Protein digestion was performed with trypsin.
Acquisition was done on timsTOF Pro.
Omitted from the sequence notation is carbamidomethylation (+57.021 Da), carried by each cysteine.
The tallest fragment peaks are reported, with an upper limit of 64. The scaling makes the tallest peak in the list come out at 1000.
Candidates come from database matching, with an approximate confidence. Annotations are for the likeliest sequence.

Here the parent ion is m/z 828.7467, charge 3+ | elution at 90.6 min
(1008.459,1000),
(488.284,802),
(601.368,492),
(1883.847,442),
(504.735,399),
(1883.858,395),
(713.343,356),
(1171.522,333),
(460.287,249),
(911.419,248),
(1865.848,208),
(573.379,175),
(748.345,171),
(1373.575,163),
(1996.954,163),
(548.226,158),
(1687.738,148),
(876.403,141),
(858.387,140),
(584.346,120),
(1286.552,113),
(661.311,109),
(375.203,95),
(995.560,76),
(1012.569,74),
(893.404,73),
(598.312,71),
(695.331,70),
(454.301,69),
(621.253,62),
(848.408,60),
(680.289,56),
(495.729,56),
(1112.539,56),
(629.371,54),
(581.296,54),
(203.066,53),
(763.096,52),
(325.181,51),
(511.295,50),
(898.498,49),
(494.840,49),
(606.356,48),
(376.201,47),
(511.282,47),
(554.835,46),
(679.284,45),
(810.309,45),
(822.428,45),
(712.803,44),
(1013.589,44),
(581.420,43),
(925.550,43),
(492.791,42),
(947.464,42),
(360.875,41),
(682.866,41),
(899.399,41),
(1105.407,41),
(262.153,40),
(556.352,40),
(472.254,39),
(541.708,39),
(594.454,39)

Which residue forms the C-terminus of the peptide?
It is arginine (R).

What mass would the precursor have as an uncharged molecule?
Subtract 1.00728 from the m/z and multiply the result by 3: 2483.218 Da.

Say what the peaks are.
203.07 = internal-SD; 375.20 = b3+; 460.29 = a4+; 488.28 = b4+; 495.73 = y8-H2O++; 504.74 = y8++; 511.28 = internal-PVQSV; 548.23 = y4+; 584.35 = b5-NH3+; 601.37 = b5+; 661.31 = y5+; 748.35 = y6+; 893.40 = y7-H2O+; 911.42 = y7+; 925.55 = b8+; 995.56 = b9-NH3+; 1008.46 = y8+; 1012.57 = b9+; 1112.54 = y19++; 1171.52 = y9+; 1286.55 = y10+; 1373.58 = y11+; 1687.74 = y14+; 1865.85 = y16-H2O+; 1883.86 = y16+; 1996.95 = y17+

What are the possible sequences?
- IFNLLPVQSVSDYPYSLEDER 0.99

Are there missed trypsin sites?
Zero.